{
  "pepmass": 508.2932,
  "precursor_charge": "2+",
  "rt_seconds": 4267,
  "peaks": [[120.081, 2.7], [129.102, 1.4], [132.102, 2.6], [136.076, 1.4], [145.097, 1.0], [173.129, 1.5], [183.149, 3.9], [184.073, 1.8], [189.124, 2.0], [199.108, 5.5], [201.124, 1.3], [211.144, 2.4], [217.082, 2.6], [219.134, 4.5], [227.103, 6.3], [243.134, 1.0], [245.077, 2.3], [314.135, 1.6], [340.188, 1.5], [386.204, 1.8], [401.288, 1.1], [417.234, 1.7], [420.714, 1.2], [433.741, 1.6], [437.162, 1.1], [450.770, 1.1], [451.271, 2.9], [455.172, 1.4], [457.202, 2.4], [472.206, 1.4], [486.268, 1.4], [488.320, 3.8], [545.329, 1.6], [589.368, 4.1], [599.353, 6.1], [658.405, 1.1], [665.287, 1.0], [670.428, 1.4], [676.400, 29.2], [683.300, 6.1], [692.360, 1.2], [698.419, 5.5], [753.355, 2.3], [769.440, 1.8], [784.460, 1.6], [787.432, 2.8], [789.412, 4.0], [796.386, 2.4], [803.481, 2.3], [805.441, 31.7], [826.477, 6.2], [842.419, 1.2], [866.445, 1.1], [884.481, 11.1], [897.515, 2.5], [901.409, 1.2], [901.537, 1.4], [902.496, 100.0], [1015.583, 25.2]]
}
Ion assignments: 132.10 (y1) | 401.29 (y3) | 488.32 (y4) | 589.37 (y5) | 676.40 (y6) | 805.44 (y7) | 902.50 (y8) | 211.14 (b2) | 340.19 (b3) | 884.48 (b8) | 787.43 (y7-H2O) | 433.74 (b8-H2O^2) | 183.15 (a2) | 1015.58 (parent) | 173.13 (internal SL-CO) | 199.11 (internal PE-CO) | 201.12 (internal SL) | 217.08 (internal ES) | 227.10 (internal PE) | 314.14 (internal PES)
Top hit: LPESTSLRL
Posterior probability: 0.99
Theoretical neutral mass: 1014.5710 Da
Precursor error: +0.9 ppm
Explained intensity: 73%
From protein: NEDD8-activating enzyme E1 regulatory subunit (NAE1, Q13564)
Residues: 131-139
Taxon: Homo sapiens
Precursor neutral mass: 1014.572 Da
Order not shown by the fragments: L7-R8

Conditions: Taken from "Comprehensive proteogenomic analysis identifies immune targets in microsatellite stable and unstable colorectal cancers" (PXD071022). The sample originates from Homo sapiens. Sample details: material: primary tumor tissue (rectum); clinical group: rectum adenocarcinoma; extract: HLA class I peptides (W6/32 immunoprecipitation). Protease: none. The mass spectrometer used for acquisition was Orbitrap Ascend.